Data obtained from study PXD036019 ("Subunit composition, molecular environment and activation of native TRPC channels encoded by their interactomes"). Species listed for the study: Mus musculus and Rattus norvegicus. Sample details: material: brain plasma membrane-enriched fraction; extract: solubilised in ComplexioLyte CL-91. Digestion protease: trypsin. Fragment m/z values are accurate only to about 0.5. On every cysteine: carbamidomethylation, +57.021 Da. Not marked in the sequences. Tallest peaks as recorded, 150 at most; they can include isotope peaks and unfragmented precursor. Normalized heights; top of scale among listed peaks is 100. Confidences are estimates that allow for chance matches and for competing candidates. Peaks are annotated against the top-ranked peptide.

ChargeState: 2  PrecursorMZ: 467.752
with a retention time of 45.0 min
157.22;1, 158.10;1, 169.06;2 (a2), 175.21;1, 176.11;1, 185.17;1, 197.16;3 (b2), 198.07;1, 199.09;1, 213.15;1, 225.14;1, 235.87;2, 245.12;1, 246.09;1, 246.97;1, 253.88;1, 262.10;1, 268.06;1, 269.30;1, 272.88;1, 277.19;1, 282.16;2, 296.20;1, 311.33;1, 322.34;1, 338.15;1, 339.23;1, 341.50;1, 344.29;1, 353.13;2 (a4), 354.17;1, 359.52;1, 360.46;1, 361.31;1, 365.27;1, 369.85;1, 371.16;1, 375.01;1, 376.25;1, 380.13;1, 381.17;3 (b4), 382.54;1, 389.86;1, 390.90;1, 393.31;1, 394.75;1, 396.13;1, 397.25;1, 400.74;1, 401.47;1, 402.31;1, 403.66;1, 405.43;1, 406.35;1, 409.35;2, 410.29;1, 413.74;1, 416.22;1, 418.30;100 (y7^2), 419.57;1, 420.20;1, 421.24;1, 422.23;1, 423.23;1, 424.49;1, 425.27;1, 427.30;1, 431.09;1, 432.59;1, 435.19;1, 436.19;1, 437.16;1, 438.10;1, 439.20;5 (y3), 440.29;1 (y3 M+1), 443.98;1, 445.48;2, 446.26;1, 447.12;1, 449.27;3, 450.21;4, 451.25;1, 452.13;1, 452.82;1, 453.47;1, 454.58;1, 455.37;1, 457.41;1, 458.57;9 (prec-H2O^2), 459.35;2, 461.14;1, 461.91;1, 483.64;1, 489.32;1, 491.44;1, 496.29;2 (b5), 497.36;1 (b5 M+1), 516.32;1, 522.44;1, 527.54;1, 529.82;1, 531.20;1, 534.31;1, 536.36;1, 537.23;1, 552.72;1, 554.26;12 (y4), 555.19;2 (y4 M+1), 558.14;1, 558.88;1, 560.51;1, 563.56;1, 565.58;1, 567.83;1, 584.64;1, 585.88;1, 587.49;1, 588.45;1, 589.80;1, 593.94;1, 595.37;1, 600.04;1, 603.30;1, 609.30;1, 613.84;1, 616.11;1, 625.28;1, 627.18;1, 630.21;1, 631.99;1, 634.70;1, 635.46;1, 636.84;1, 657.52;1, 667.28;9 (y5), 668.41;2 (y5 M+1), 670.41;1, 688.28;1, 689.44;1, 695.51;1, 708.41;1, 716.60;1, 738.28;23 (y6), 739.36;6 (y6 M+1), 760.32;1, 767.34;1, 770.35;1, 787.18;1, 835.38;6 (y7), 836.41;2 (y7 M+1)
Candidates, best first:
- VPALDTYR | 99%
Modified residues: none
Monoisotopic mass: 933.4920 Da
Explained intensity: 74%
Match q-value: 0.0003
Protein: Receptor-type tyrosine-protein phosphatase N2 (Ptprn2, Q63475)
Residues the ladder does not order: T6-R8